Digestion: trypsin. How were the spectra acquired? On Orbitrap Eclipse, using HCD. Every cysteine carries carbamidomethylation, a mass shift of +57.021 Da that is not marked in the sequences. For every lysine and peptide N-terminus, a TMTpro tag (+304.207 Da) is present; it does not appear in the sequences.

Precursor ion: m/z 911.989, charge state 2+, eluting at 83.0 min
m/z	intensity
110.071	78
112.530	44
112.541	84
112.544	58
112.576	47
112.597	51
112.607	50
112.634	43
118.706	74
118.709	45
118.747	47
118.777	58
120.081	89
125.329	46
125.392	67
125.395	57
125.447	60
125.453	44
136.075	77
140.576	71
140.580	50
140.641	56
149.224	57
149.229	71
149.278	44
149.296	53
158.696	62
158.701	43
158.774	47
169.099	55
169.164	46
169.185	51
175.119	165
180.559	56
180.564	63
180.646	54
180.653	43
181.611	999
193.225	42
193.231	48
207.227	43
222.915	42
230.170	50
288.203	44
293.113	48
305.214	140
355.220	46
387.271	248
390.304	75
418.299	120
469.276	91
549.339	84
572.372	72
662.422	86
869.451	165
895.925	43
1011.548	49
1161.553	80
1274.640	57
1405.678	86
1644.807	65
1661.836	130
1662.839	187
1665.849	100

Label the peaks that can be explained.
y1 +R = 175.119, y2 +L = 288.203, y3 +V = 387.271, y7 = 869.451, y9 +YE = 1161.553, y10 +L = 1274.640, y11 +M = 1405.678, b1 +L = 418.299, b2 +M = 549.339, b3 +L = 662.422, b6 +YEG = 1011.548, a1 = 390.304, imm(F) = 120.081, imm(Y) = 136.075, tag ion = 305.214

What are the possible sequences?
LMLYEGFYDVLR [very high, 99%]

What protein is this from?
Fanconi anemia group I protein (FANCI, Q9NVI1), residues 603 to 614.

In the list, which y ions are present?
y1, y2, y3, y7, y9, y10 and y11.

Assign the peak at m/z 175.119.
Peak m/z 175.119 -> y1: the last residue (R), charge 1+.